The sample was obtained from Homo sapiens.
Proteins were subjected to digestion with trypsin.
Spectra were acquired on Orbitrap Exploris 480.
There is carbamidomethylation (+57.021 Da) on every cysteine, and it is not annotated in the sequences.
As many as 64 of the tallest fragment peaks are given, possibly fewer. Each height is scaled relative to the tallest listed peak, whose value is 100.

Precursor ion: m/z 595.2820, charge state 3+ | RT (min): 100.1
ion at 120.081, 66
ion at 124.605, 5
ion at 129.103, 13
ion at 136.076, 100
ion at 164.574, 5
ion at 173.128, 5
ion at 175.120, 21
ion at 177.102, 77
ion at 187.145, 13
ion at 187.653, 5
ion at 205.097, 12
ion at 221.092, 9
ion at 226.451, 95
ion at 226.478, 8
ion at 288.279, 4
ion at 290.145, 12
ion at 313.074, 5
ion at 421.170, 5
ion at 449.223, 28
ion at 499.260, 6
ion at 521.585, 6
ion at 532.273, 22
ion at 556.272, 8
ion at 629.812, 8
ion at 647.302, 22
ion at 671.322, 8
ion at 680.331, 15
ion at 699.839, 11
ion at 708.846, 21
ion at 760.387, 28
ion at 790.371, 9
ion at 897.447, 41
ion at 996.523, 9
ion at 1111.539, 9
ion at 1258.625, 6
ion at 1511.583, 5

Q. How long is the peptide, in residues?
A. 15 residues long.

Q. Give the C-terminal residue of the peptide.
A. Arginine, R.

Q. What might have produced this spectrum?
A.
* GFYGTFDVHLDLEDR: 0.99

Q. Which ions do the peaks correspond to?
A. 120.081 is F immonium; 136.076 is Y immonium; 175.120 is y1; 177.102 is a2; 205.097 is b2; 221.092 is int(YG); 290.145 is y2; 421.170 is int(GTFD); 449.223 is y7++; 532.273 is y4; 556.272 is y9++; 629.812 is y10++; 647.302 is y5; 671.322 is y11-H2O++; 680.331 is y11++; 699.839 is y12-H2O++; 708.846 is y12++; 760.387 is y6; 790.371 is y13++; 897.447 is y7; 996.523 is y8; 1111.539 is y9; 1258.625 is y10